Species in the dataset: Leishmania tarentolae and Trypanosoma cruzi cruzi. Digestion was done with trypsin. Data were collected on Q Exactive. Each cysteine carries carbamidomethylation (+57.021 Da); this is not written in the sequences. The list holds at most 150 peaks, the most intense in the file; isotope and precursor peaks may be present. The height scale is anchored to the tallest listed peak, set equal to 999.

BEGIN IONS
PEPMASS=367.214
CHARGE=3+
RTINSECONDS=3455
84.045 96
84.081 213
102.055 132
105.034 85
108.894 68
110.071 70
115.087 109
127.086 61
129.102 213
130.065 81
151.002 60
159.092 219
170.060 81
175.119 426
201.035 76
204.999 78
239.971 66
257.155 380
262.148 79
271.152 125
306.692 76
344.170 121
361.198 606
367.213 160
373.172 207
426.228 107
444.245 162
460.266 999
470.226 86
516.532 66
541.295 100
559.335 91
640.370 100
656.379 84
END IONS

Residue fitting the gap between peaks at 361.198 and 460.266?
The residue mass of valine (V) is 99.068, which matches the gap of 99.068.

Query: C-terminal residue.
R, arginine.

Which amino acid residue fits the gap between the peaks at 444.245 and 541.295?
Peak-to-peak difference 97.050; matches proline (P), residue mass 97.053.

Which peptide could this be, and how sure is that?
VKESPVVWR (firm, 98%)

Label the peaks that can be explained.
175.12 [y1] | 361.20 [y2] | 460.27 [y3] | 559.34 [y4] | 444.25 [b4] | 541.30 [b5] | 271.15 [b5²⁺] | 640.37 [b6] | 344.17 [y2-NH3] | 262.15 [b5-H2O²⁺] | 367.21 [precursor³⁺] | 84.05 [immonium E-H2O] | 84.08 [immonium K-NH3] | 102.06 [immonium E] | 159.09 [immonium W]

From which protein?
Putative mitochondrial RNA binding complex 1 subunit (C4B63_44g193, A0A2V2V3Y7, Trypanosoma cruzi), residues 861 to 869; the same sequence is also encoded elsewhere (other genes: 2).

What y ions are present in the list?
y1, y2, y3 and y4.

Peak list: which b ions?
b4, b5 and b6.

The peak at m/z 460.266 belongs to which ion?
m/z 460.266 is labelled y3, which refers to the last 3 residues (VWR), charge 1+.